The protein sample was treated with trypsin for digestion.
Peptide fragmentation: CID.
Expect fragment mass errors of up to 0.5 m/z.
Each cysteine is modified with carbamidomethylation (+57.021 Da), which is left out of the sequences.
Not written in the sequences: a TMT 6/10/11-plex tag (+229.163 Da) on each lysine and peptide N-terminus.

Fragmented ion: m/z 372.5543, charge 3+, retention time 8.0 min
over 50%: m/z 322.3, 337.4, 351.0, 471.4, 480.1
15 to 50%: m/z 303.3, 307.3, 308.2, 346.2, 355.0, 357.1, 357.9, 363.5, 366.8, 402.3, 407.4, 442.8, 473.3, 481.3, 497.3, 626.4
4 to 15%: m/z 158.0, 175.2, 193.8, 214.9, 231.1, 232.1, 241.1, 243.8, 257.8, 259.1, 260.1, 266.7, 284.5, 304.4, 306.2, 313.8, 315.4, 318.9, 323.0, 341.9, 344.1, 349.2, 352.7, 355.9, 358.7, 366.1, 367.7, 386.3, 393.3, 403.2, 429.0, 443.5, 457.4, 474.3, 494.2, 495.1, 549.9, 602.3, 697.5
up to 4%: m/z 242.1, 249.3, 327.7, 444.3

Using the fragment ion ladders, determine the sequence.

Since the precursor at m/z 372.5543 has charge 3+, its neutral mass is 1114.641 Da.

The y series is read from the C-terminus and starts from water plus a proton (19.018):
y1 175.2: +156.2 = R
y2 232.1: +56.9 = G
y3 303.3: +71.2 = A
y4 402.3: +99.0 = V
y5 473.3: +71.0 = A
y6 602.3: +129.0 = E
Last y ion to MH+: 513.3 = tentatively F + H, or H + M(+15.99), or Q + R, after taking off the terminal +229.16, order unknown

So far the sequence reads <gap 513.3>EAVAGR, with masses in place of the unread parts.

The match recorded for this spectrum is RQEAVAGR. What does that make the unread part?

513.3 Da is [+229.1629]-RQ, whose residues add up to 513.323.
The whole peptide comes to 1114.641 Da, against 1114.641 measured.

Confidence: very high, 99%
Fragment assignments: 471.4 b(7)++ | 322.3 b(3)++ | 303.3 y(3) | 473.3 y(5) | 366.8 prec-H2O+++ | 402.3 y(4) | 442.8 b(6)++ | 497.3 b(2)-NH3 | 626.4 b(3)-NH3 | 407.4 b(5)++ | 193.8 b(1)++ | 257.8 b(2)++ | 232.1 y(2) | 602.3 y(6) | 175.2 y(1) | 386.3 b(1) | 403.2 y(4) M+1 | 474.3 y(5) M+1